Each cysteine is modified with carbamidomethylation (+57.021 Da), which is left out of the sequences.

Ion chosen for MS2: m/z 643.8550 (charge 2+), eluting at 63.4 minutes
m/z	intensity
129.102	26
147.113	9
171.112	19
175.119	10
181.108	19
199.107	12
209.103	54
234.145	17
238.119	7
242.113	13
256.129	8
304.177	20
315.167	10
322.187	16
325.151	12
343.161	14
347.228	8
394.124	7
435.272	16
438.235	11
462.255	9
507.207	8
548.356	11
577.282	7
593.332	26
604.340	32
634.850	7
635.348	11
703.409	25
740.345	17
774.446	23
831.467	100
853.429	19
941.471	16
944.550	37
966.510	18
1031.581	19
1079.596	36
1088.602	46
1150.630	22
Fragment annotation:
ion	m/z
y(1)	175.119
y(6)	604.340
y(7)	703.409
y(8)	774.446
y(9)	831.467
y(10)	944.550
y(11)	1031.581
y(12)	1088.602
y(13)²⁺	593.332
b(2)	199.107
b(3)	256.129
b(4)	343.161
b(3)-H2O	238.119
b(4)-H2O	325.151
b(5)-H2O	438.235
a(2)	171.112
a(4)	315.167
prec-H2O²⁺	634.850
prec-NH3²⁺	635.348
int(PGS)	242.113
Assignment: TPGSLGAVSSALAR - confident, 99%
Chemical formula: C54H95N17O19 | Theoretical neutral mass: 1285.6990 Da | Precursor error: -2.8 ppm | Matched intensity: 56% | Bonds covered: 9 of 13 | Source protein: Retinal guanylyl cyclase 1 (GUCY2D, Q02846) | Taxon: Homo sapiens | Order taken from the database: S9-A13
Likely interfering peptide: HALIIYDDLSK, 2+, precursor 644.35. Ions: y(1) 147.113, b(2) 209.103, y(2) 234.145, b(3) 322.187, y(3) 347.228, b(4) 435.272, y(4) 462.255, b(5) 548.356, y(5) 577.282, y(6) 740.345, y(7) 853.429, b(8) 941.471, y(8) 966.510, y(9) 1079.596, y(10) 1150.630

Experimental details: Organism: Homo sapiens. Cleavage enzyme: trypsin. Note that the instrument was Orbitrap Fusion Lumos.